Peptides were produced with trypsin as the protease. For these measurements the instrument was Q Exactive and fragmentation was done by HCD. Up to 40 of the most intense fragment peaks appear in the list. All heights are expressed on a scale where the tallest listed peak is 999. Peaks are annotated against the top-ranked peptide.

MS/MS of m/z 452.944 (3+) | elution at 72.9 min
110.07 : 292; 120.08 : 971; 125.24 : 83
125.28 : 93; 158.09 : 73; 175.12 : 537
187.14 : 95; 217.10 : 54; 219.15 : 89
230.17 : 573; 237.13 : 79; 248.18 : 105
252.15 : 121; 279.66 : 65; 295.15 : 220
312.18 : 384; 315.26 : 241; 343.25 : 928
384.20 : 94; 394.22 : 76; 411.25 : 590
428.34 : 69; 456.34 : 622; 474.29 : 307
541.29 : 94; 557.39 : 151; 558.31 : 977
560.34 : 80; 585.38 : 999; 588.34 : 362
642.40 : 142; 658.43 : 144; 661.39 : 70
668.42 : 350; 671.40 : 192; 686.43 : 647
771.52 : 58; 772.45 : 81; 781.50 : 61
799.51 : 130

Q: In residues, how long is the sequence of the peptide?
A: Residue count: 9.

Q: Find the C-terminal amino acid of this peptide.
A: R = arginine.

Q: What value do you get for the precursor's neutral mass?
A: Take the m/z, subtract 1.00728, multiply what remains by 3, and you get 1355.810 Da.

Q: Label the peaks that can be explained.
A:
175.12  y1
312.18  y2
411.25  y3
558.31  y4
279.66  y4^2
671.40  y5
772.45  y6
343.25  b1
456.34  b2
585.38  b3
686.43  b4
799.51  b5
158.09  y1-17
295.15  y2-17
394.22  y3-17
541.29  y4-17
668.42  b4-18
781.50  b5-18
315.26  a1
428.34  a2
557.39  a3
658.43  a4
771.52  a5
237.13  int VH
384.20  int FVH
110.07  imm. H
120.08  imm. F
230.17  tag ion

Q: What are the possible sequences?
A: [+229.1629]-LLETLFVHR (0.85) or [+229.1629]-ILETLFVHR (0.10)
These differ only by I and L, which have the same mass.

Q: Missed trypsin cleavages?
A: It has none.